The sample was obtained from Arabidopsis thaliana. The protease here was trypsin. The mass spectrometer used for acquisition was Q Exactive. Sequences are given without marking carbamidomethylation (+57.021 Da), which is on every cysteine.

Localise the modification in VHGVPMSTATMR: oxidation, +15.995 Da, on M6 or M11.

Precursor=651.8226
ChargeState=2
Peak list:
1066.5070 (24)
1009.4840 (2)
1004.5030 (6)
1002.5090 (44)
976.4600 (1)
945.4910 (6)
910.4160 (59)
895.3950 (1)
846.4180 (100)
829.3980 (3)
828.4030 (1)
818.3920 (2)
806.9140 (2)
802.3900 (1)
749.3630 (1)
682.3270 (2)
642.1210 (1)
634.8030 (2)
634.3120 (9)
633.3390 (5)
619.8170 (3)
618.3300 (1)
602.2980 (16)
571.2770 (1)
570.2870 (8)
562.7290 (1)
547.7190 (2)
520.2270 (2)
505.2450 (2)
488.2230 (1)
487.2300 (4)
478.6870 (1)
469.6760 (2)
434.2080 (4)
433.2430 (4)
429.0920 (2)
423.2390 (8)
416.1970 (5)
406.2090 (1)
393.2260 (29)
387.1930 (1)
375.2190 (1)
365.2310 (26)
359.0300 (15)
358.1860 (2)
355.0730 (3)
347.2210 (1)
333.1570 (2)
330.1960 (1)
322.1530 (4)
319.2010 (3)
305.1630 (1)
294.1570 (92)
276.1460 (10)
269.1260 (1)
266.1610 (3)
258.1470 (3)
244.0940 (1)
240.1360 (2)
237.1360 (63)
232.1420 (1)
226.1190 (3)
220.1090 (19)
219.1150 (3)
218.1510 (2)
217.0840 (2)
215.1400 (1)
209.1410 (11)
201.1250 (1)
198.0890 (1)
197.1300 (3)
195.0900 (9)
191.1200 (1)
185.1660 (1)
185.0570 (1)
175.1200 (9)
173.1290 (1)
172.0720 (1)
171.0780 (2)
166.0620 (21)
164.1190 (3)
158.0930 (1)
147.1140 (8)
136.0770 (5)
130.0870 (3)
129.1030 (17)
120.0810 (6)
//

What is seen for y2 at 322.1530 and y6 at 682.3270 fits M11 and does not fit M6. The site is M11, that is, VHGVPMSTATM[+15.9949]R.

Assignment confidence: 95%
Fragment matches:
- y1-NH3, 158.0930
- y1, 175.1200
- internal-HG, 195.0900
- internal-VP, 197.1300
- a2, 209.1410
- b2, 237.1360
- a3, 266.1610
- b3-H2O, 276.1460
- b3, 294.1570
- y2, 322.1530
- a4, 365.2310
- b4-H2O, 375.2190
- b4, 393.2260
- internal-PMSTA, 488.2230
- y9^2+, 505.2450
- parent-CH4SO^2+, 619.8170
- y6, 682.3270
- y7-CH4SO, 749.3630
- y8-CH4SO, 846.4180
- y8, 910.4160
- y9-CH4SO, 945.4910
- y10-CH4SO, 1002.5090
- y9, 1009.4840
- y10, 1066.5070